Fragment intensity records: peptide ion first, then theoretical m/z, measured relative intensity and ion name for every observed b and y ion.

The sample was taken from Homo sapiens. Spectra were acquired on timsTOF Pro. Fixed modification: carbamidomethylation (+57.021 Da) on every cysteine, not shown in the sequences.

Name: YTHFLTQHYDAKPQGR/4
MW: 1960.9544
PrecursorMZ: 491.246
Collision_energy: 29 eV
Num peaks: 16
232.140 56 y2
293.177 53 y5^2+
360.199 72 y3
402.177 100 b3
457.252 97 y4
536.270 64 y9^2+
549.246 54 b4
585.347 57 y5
653.796 55 b10^2+
656.384 21 y6
662.330 41 b5
707.365 47 y12^2+
771.411 97 y7
780.900 57 y13^2+
934.474 41 y8
1071.533 29 y9

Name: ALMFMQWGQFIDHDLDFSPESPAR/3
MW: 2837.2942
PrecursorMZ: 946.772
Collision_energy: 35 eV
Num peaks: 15
430.241 91 y4
463.237 76 b4
656.336 100 y6
722.336 53 b6
743.368 82 y7
873.410 76 y15^2+
890.437 46 y8
908.416 72 b7
965.950 53 y17^2+
1005.464 80 y9
1058.990 85 y18^2+
1093.496 45 b9
1123.019 86 y19^2+
1188.539 58 y20^2+
1262.073 33 y21^2+

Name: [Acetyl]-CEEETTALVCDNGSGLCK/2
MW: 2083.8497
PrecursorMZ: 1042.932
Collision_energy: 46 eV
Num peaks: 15
332.091 51 b2
461.134 49 b3
477.249 100 y4
564.281 23 y5
590.176 56 b4
691.224 33 b5
735.345 23 y7
792.272 47 b6
850.372 30 y8
863.309 29 b7
976.393 32 b8
1010.403 49 y9
1075.461 29 b9
1109.471 34 y10
1222.555 35 y11

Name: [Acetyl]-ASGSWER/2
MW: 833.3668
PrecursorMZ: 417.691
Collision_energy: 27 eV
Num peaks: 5
304.162 86 y2
490.241 100 y3
577.273 78 y4
634.294 65 y5
721.326 50 y6

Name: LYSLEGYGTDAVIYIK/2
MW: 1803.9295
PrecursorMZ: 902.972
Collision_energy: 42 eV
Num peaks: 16
260.197 81 y2
277.155 40 b2
364.187 66 b3
423.260 22 y3
536.344 100 y4
606.313 68 b5
635.413 54 y5
663.335 48 b6
826.398 68 b7
922.524 48 y8
979.546 77 y9
1099.494 20 b10
1142.609 39 y10
1199.631 7 y11
1328.673 23 y12
1382.684 28 b13